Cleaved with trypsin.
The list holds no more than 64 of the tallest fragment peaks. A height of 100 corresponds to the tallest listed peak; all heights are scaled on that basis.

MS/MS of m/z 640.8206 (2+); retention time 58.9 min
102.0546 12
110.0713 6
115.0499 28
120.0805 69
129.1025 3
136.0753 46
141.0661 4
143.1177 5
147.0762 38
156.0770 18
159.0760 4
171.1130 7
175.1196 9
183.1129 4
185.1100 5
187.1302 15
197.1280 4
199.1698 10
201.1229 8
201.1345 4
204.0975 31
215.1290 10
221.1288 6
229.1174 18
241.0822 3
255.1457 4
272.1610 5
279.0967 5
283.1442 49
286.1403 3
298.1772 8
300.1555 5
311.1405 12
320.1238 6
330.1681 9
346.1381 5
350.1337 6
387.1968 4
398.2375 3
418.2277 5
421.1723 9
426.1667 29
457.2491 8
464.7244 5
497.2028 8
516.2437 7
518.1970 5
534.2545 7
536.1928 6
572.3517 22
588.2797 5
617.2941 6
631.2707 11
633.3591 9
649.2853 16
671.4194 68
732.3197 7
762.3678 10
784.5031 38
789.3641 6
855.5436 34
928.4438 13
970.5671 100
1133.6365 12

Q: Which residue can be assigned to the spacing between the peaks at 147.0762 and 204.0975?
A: Subtraction gives 57.0213, which matches the residue mass of glycine (G) (57.0215).

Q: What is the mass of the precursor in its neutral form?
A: It is 1279.627 Da, since (m/z − 1.00728) × 2 gives that value.

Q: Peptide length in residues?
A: It contains 13 residues.

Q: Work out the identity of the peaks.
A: y2 (147.08), y3 (204.10), y5 (418.23), b2 (229.12), b3 (330.17), b5 (534.25), b6 (649.29), b7 (762.37), b5-H2O (516.24), b6-H2O (631.27), a2 (201.12), int TIG (272.16), int GDL (286.14), int FGD (320.12), int DTFG (421.17), imm F (120.08)

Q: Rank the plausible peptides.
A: IDTFGDLTTIGGA
How sure: 99%
Other contenders: none found

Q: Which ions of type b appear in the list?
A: b2, b3, b5, b6 and b7.

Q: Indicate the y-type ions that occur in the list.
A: y2, y3 and y5.

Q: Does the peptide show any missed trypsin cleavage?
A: No site was missed.